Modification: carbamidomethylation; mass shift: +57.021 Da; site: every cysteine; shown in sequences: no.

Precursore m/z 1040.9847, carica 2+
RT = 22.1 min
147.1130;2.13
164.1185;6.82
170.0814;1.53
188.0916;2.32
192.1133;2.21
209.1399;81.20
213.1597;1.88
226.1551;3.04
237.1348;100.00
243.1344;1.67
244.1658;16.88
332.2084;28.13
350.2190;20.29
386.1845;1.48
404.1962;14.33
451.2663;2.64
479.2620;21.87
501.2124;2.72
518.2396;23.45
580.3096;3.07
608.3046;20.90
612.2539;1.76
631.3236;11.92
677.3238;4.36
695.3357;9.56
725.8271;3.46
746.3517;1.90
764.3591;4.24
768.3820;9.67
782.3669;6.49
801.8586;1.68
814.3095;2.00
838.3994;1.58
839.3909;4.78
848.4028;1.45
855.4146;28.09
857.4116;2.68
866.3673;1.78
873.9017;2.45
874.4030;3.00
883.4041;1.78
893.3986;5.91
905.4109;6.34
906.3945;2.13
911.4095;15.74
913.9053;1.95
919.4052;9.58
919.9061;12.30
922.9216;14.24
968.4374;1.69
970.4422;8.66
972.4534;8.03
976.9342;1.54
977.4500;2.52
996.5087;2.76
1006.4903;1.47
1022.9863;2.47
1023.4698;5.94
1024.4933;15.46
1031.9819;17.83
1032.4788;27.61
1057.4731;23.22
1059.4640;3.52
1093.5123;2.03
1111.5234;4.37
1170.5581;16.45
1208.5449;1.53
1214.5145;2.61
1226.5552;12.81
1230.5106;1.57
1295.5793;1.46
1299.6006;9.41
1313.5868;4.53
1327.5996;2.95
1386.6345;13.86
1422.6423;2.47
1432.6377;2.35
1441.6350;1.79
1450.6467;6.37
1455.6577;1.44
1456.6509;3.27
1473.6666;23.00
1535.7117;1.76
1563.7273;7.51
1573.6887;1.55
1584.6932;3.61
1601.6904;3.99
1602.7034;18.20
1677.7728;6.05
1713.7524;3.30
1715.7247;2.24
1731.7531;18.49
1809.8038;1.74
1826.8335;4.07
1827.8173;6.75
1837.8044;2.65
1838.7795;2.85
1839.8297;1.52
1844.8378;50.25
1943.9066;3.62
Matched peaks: 147.1130 (y1), 244.1658 (y2), 404.1962 (y3), 518.2396 (y4), 631.3236 (y5), 768.3820 (y6), 855.4146 (y7), 970.4422 (y8), 1057.4731 (y9), 1170.5581 (y10), 1299.6006 (y11), 1386.6345 (y12), 1473.6666 (y13), 1602.7034 (y14), 801.8586 (y14^2), 1731.7531 (y15), 1844.8378 (y16), 922.9216 (y16^2), 1943.9066 (y17), 972.4534 (y17^2), 237.1348 (b2), 350.2190 (b3), 479.2620 (b4), 608.3046 (b5), 695.3357 (b6), 782.3669 (b7), 911.4095 (b8), 1024.4933 (b9), 1111.5234 (b10), 1226.5552 (b11), 1313.5868 (b12), 1450.6467 (b13), 725.8271 (b13^2), 1563.7273 (b14), 1677.7728 (b15), 839.3909 (b15^2), 1837.8044 (b16), 919.4052 (b16^2), 226.1551 (y2-H2O), 386.1845 (y3-H2O), 501.2124 (y4-NH3), 1455.6577 (y13-H2O), 1456.6509 (y13-NH3), 1584.6932 (y14-H2O), 1713.7524 (y15-H2O), 1826.8335 (y16-H2O), 1827.8173 (y16-NH3), 332.2084 (b3-H2O), 677.3238 (b6-H2O), 764.3591 (b7-H2O), 893.3986 (b8-H2O), 1006.4903 (b9-H2O), 1093.5123 (b10-H2O), 1208.5449 (b11-H2O), 1295.5793 (b12-H2O), 1432.6377 (b13-H2O), 209.1399 (a2), 451.2663 (a4), 580.3096 (a5), 883.4041 (a8), 996.5087 (a9), 1422.6423 (a13), 1809.8038 (a16), 1031.9819 (parent-H2O^2), 1032.4788 (parent-NH3^2), 213.1597 (int VL), 243.1344 (int LE), 919.9061 (b16^2 isotope), 1838.7795 (b16 isotope)
Peptide call: HVLEESSELSDSHINCPK 99%
Modified residues: only the fixed ones
Chemical formula: C86H137N25O33S
Explained intensity: 91%
Bonds covered: 17 of 17
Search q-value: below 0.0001
Protein: Histidine ammonia-lyase (hutH, Q7N296)
Residues: 259-276
Neutral mass: 2079.955 Da

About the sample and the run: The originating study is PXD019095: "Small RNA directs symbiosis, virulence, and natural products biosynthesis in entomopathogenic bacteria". Sample from Photorhabdus laumondii. Cleavage enzyme: trypsin. Note that the instrument was Q Exactive.